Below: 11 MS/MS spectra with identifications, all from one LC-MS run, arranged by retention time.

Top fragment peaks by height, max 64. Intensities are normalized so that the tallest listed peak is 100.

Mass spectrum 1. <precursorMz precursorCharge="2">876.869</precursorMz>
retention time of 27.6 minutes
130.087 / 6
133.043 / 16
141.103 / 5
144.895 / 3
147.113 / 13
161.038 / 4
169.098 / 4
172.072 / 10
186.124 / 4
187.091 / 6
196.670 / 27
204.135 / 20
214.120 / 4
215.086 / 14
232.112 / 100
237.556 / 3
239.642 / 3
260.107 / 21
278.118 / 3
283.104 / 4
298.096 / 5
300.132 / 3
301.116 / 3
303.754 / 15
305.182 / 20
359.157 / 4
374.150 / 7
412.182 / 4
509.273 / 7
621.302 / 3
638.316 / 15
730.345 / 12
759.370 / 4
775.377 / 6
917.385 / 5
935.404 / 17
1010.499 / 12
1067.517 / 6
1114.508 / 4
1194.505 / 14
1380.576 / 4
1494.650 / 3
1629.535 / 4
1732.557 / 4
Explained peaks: 147.113 -> y1, 204.135 -> y2, 305.182 -> y3, 509.273 -> y5, 638.316 -> y6, 775.377 -> y7, 935.404 -> y8, 1194.505 -> y10, 260.107 -> b2, 374.150 -> b3, 130.087 -> y1-17, 186.124 -> y2-18, 133.043 -> a1, 232.112 -> a2, 172.072 -> int(NG), 214.120 -> int(VN), 298.096 -> int(C[Carbamidomethyl]H), 300.132 -> int(NGQ)
Peptide: C[Carbamidomethyl]VNGQC[Carbamidomethyl]VC[Carbamidomethyl]HEGFTGK
Estimated confidence: 99%
Other possibilities: -
Intensity explained: 64%

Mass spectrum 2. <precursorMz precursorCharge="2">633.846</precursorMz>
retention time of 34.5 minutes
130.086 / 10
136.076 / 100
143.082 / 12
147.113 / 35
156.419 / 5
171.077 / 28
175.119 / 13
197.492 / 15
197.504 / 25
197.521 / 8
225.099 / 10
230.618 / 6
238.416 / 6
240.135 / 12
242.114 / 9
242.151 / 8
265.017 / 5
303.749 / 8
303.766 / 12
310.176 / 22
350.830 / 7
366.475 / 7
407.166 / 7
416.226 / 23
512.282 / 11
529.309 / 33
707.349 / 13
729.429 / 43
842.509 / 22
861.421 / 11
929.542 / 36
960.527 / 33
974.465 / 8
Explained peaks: 175.119 -> y1, 529.309 -> y5, 729.429 -> y7, 842.509 -> y8, 929.542 -> y9, 512.282 -> y5-17, 407.166 -> b4-18, 242.114 -> int(PGS)
Peptide: EAHSLTVPGSLR
Estimated confidence: 90%
Other possibilities: -
Intensity explained: 29%

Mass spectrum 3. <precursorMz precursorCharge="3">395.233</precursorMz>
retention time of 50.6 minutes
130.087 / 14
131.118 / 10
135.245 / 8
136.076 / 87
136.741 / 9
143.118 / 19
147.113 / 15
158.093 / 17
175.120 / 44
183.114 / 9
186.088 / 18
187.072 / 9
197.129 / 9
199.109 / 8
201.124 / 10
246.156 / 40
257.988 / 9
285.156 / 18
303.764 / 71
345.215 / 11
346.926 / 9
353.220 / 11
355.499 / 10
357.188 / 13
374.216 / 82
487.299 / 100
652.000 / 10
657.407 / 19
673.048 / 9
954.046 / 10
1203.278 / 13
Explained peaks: 175.120 -> y1, 246.156 -> y2, 374.216 -> y3, 487.299 -> y4, 657.407 -> y6, 285.156 -> b3, 158.093 -> y1-17, 357.188 -> y3-17, 186.088 -> int(GQ), 187.072 -> int(EG)
Peptide: VGQLEGLLQAR
Estimated confidence: 99%
Other possibilities: -
Intensity explained: 50%

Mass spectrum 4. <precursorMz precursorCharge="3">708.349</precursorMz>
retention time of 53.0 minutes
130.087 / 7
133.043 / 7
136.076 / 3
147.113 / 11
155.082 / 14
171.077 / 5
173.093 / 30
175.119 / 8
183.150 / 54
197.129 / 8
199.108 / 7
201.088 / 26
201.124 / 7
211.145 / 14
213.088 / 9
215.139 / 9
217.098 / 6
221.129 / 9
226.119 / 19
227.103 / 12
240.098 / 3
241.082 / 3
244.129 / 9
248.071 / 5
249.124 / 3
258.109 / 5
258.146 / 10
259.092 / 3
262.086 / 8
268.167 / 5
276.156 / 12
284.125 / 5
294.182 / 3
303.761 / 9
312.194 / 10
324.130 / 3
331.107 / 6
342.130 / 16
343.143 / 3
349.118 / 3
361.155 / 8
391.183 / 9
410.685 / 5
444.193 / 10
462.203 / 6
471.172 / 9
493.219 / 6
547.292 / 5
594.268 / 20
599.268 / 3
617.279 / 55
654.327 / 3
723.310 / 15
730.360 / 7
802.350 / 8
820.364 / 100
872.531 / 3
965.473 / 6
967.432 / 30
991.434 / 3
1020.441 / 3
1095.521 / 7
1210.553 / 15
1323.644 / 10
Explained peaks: 175.119 -> y1, 493.219 -> y4, 594.268 -> y5, 723.310 -> y6, 820.364 -> y7, 410.685 -> y7(2+), 967.432 -> y8, 1095.521 -> y9, 1210.553 -> y10, 1323.644 -> y11, 226.119 -> b3, 802.350 -> y7-18, 294.182 -> int(PIT-18), 312.194 -> int(PIT), 331.107 -> int(TC[Carbamidomethyl]S-18), 343.143 -> int(C[Carbamidomethyl]SL-18), 349.118 -> int(TC[Carbamidomethyl]S), 361.155 -> int(C[Carbamidomethyl]SL), 462.203 -> int(ITC[Carbamidomethyl]S), 133.043 -> Imm-C(cam)
Peptide: GAPITC[Carbamidomethyl]SLLDKFPETTGC[Carbamidomethyl]R
Estimated confidence: 98%
Other possibilities: -
Intensity explained: 39%
Another precursor seems to contribute: AETFTFHADIC[Carbamidomethyl]TLPEDEK [z=3] - 147.113 -> y1, 201.088 -> b2, 276.156 -> y2, 391.183 -> y3, 617.279 -> y5, 730.360 -> y6, 1020.441 -> b9

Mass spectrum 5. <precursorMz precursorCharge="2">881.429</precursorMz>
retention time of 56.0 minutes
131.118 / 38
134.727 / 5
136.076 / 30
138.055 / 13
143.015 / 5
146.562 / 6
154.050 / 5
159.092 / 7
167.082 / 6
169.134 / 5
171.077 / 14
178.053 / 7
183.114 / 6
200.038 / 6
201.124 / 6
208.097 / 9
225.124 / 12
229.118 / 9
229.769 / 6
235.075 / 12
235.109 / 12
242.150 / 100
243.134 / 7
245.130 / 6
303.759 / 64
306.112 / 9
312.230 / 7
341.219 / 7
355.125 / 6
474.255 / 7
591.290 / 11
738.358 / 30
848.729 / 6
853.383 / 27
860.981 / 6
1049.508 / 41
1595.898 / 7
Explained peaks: 591.290 -> y5, 738.358 -> y6, 853.383 -> y7, 1049.508 -> y9, 242.150 -> b2, 341.219 -> b3, 225.124 -> b2-17, 201.124 -> int(VE-28), 229.118 -> int(VE), 159.092 -> Imm-W
Peptide: LQVEENPVDFGNSWK
Estimated confidence: 90%
Other possibilities: -
Intensity explained: 45%

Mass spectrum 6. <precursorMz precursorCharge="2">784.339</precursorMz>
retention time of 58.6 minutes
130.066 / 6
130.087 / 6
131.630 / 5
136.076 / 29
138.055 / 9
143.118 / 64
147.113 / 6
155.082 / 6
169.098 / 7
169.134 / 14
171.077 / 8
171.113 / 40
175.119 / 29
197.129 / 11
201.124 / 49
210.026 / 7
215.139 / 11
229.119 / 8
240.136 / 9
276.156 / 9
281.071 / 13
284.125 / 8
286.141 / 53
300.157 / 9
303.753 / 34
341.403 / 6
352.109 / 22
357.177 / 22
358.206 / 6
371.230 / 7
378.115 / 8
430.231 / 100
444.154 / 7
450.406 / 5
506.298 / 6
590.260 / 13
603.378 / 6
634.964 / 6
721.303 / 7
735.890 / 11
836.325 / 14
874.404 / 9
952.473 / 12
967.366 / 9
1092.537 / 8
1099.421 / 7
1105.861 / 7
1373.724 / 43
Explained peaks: 147.113 -> y1, 276.156 -> y2, 430.231 -> y4, 590.260 -> y5, 721.303 -> y6, 836.325 -> y7, 967.366 -> y8, 171.113 -> b2, 286.141 -> b3, 130.087 -> y1-17, 143.118 -> a2, 155.082 -> int(PG), 201.124 -> int(LD-28), 229.119 -> int(LD), 284.125 -> int(PGE), 300.157 -> int(DIA), 378.115 -> int(MMD), 444.154 -> int(C[Carbamidomethyl]PGE)
Peptide: GLDIAMMDMC[Carbamidomethyl]PGEK
Estimated confidence: 98%
Other possibilities: -
Intensity explained: 53%

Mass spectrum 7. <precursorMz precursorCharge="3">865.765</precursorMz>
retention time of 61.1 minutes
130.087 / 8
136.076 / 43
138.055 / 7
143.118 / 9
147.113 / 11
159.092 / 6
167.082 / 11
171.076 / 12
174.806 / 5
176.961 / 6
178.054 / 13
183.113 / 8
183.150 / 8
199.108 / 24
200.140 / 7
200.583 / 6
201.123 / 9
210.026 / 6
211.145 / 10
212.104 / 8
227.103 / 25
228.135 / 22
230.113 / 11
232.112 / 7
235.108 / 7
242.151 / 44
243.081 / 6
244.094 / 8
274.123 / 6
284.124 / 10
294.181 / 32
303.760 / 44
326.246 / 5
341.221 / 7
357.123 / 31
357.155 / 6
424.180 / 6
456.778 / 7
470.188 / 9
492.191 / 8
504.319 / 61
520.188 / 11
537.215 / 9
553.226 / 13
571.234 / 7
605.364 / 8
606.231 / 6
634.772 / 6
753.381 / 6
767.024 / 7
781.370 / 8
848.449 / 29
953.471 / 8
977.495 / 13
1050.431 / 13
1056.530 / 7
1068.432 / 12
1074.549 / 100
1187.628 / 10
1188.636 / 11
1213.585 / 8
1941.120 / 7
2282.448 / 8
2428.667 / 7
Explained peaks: 147.113 -> y1, 294.181 -> y2, 504.319 -> y4, 605.364 -> y5, 848.449 -> y8, 977.495 -> y9, 1074.549 -> y10, 1187.628 -> y11, 537.215 -> b4, 1068.432 -> b9, 130.087 -> y1-17, 1056.530 -> y10-18, 243.081 -> b2-17, 357.123 -> b3-17, 520.188 -> b4-17, 606.231 -> b5-18, 1050.431 -> b9-18, 232.112 -> a2, 183.150 -> int(LP-28), 199.108 -> int(TP), 200.140 -> int(QV-28), 211.145 -> int(LP), 212.104 -> int(TQ-18), 227.103 -> int(PE), 228.135 -> int(QV), 230.113 -> int(TQ), 242.151 -> int(QI), 244.094 -> int(EGG), 284.124 -> int(PEG), 341.221 -> int(IQV), 470.188 -> int(PEGGE), 571.234 -> int(PEGGET), 136.076 -> Imm-Y, 1188.636 -> y11 isotope
Peptide: QMNYSTNTQIQVLPEGGETPIFK
Estimated confidence: 90%
Other possibilities: -
Intensity explained: 70%

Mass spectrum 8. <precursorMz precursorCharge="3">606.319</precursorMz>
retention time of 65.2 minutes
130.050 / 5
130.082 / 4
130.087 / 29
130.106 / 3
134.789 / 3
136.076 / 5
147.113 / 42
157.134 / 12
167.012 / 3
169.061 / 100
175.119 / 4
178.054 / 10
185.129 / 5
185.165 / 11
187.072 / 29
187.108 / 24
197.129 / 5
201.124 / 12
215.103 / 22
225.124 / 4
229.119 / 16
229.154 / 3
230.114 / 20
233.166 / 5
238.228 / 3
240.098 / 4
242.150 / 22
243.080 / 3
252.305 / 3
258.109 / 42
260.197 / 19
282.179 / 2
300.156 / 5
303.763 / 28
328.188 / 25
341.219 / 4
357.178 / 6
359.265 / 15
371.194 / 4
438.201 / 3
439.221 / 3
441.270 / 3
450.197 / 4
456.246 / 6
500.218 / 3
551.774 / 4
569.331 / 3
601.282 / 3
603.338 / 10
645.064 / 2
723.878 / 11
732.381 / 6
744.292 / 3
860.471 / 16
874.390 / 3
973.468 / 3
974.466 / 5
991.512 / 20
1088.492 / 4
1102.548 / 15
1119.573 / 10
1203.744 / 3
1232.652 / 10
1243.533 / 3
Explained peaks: 147.113 -> y1, 260.197 -> y2, 359.265 -> y3, 603.338 -> y5, 732.381 -> y6, 860.471 -> y7, 991.512 -> y8, 1119.573 -> y9, 1232.652 -> y10, 723.878 -> y12(2+), 130.050 -> b1, 187.072 -> b2, 258.109 -> b3, 371.194 -> b4, 130.087 -> y1-17, 1102.548 -> y9-17, 551.774 -> y9-17(2+), 169.061 -> b2-18, 240.098 -> b3-18, 230.114 -> a3, 157.134 -> int(AL-28), 185.129 -> int(AL), 187.108 -> int(DV-28), 201.124 -> int(LD-28), 215.103 -> int(DV), 229.119 -> int(LD), 242.150 -> int(LQ), 300.156 -> int(ALD), 328.188 -> int(LDV), 341.219 -> int(VLQ), 357.178 -> int(GALD), 441.270 -> int(LDVL), 456.246 -> int(DVLQ)
Peptide: [Acetyl]-SGALDVLQMKEEDVLK
Estimated confidence: 99%
Other possibilities: -
Intensity explained: 80%

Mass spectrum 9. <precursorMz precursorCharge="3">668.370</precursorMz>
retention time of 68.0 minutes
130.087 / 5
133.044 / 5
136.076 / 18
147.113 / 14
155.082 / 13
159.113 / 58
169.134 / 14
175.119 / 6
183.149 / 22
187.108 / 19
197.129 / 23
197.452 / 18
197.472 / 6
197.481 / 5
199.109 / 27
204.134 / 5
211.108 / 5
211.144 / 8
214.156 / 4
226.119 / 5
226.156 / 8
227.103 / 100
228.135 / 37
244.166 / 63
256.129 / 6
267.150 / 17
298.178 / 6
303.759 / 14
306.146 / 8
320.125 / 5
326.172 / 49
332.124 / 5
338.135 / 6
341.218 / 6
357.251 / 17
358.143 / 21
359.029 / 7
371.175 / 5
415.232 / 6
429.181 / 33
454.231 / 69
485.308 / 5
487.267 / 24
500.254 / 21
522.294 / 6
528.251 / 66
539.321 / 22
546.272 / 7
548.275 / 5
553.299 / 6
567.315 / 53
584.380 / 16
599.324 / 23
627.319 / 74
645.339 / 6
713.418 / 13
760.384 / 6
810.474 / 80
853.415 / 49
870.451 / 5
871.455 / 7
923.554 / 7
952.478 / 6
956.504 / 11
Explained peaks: 147.113 -> y1, 244.166 -> y2, 357.251 -> y3, 485.308 -> y4, 584.380 -> y5, 713.418 -> y6, 810.474 -> y7, 923.554 -> y8, 197.129 -> b2, 326.172 -> b3, 528.251 -> b5, 627.319 -> b6, 853.415 -> b8, 952.478 -> b9, 130.087 -> y1-17, 226.156 -> y2-18, 169.134 -> a2, 298.178 -> a3, 500.254 -> a5, 599.324 -> a6, 341.218 -> int(VQL), 358.143 -> int(PEM), 429.181 -> int(PEMA), 454.231 -> int(PEVQ), 567.315 -> int(PEVQL)
Peptide: VPEMAVPEVQLPEVQLPK
Estimated confidence: 99%
Other possibilities: -
Intensity explained: 57%
Another precursor seems to contribute: FFDSFGDLSNPGAVMGNPK [z=3] - 415.232 -> y4, 546.272 -> y5, 645.339 -> y6, 870.451 -> y9

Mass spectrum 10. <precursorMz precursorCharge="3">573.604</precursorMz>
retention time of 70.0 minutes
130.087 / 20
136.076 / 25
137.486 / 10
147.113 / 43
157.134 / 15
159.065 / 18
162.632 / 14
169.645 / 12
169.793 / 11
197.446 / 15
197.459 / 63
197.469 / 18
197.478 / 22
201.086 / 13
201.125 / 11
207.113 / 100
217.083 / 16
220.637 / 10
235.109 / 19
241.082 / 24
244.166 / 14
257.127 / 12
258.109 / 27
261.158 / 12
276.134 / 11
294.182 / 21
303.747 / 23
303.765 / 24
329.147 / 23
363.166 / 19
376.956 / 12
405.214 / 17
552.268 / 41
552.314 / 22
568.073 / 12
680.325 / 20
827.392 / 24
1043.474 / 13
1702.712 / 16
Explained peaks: 147.113 -> y1, 294.182 -> y2, 552.268 -> y4, 680.325 -> y5, 827.392 -> y6, 1043.474 -> y8, 235.109 -> b2, 363.166 -> b3, 130.087 -> y1-17, 405.214 -> y3-18, 207.113 -> a2, 329.147 -> int(QEA)
Peptide: SFQEALSEFQEEFK
Estimated confidence: 99%
Other possibilities: -
Intensity explained: 43%

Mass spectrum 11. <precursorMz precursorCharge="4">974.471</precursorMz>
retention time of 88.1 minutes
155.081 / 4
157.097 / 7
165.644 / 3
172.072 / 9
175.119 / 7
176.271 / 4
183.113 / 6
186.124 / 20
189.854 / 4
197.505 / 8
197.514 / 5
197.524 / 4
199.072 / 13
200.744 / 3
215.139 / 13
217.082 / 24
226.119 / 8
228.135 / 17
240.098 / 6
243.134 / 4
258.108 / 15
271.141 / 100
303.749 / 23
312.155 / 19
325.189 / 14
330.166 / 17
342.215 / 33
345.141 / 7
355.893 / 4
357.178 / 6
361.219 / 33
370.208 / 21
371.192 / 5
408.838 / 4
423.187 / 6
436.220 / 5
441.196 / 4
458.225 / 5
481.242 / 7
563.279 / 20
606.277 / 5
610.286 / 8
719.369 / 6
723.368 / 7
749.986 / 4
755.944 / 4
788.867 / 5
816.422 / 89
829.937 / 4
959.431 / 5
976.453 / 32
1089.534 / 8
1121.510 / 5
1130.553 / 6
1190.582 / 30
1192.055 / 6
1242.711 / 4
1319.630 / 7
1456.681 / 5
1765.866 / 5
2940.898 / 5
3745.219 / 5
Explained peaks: 175.119 -> y1, 361.219 -> y3, 563.279 -> y5, 719.369 -> y7, 816.422 -> y8, 976.453 -> y9, 1089.534 -> y10, 1190.582 -> y11, 1319.630 -> y12, 1456.681 -> y13, 1192.055 -> y21(2+), 157.097 -> b2, 271.141 -> b3, 370.208 -> b4, 959.431 -> y9-17, 481.242 -> b5-17, 610.286 -> b6-17, 723.368 -> b7-17, 342.215 -> a4, 155.081 -> int(PG), 172.072 -> int(GN), 199.072 -> int(SE-18), 215.139 -> int(TL), 217.082 -> int(SE), 228.135 -> int(VQ), 240.098 -> int(QE-18), 243.134 -> int(EL), 258.108 -> int(QE), 312.155 -> int(ELS-18), 330.166 -> int(ELS), 345.141 -> int(SEQ), 357.178 -> int(VQE), 371.192 -> int(QEL), 458.225 -> int(QELS)
Peptide: VGNVQELSELSEQVLETLHDAM[Oxidation]HETLC[Carbamidomethyl]PGVSDVSR
Estimated confidence: 90%
Other possibilities: -
Intensity explained: 77%

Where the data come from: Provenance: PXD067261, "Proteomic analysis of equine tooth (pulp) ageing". The biological material was derived from Equus caballus. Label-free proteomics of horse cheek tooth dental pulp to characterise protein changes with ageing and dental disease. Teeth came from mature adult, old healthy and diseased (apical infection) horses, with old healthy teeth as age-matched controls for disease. Sample conditions: material: dental pulp of cheek tooth; extract: guanidine hydrochloride extract. For digestion, trypsin was used. Data were collected on Q Exactive HF.